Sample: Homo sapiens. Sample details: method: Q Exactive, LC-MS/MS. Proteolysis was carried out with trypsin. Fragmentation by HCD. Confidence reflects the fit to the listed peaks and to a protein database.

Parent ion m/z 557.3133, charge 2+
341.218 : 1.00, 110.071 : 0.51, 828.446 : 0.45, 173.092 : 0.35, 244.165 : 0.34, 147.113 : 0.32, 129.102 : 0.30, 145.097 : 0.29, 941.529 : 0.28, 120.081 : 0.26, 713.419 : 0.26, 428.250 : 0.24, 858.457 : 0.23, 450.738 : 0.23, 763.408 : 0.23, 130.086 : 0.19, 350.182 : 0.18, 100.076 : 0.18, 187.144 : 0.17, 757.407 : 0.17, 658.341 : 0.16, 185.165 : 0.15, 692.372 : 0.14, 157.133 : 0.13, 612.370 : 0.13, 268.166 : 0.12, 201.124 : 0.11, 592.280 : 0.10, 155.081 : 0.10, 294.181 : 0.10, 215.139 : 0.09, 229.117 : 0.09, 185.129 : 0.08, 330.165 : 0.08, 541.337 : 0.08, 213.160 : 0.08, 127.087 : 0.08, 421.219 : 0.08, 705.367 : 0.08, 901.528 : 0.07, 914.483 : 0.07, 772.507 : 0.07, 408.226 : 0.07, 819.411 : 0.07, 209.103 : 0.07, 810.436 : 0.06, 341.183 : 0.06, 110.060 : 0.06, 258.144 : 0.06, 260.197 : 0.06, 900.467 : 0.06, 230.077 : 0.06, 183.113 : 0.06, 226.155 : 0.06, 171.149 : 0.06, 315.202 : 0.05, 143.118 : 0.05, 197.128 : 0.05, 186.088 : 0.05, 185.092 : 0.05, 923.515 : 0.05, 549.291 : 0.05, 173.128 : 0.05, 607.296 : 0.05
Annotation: y1-H2O = 129.102, y1-NH3 = 130.086, a2 = 145.097, y1 = 147.113, b2-H2O = 155.081, int AL-CO = 157.133, b2 = 173.092, int LS-CO = 173.128, int LS-H2O = 183.113, int SP = 185.092, int AL = 185.129, int TL-CO = 187.144, int TL-H2O = 197.128, int LS = 201.124, int TL = 215.139, y2-H2O = 226.155, int LD = 229.117, y2 = 244.165, b3-H2O = 268.166, int TLD = 330.165, y3 = 341.218, y4 = 428.250, y5 = 541.337, y6 = 612.370, y7 = 713.419, y8-H2O = 810.436, y8 = 828.446, y9-H2O = 923.515, y9 = 941.529
Rank 1: ATLDTALSPPK [very high, 99%]
Modifications: none
Elemental formula: C49H84N12O17
Calculated monoisotopic mass: 1112.6077 Da
Explained intensity: 58%
Bonds covered: 9 of 10
Source protein: Nesprin-1 (SYNE1, Q8NF91)
Residues: 6104-6114
Protein's organism: Homo sapiens
Neutral mass: 1112.612 Da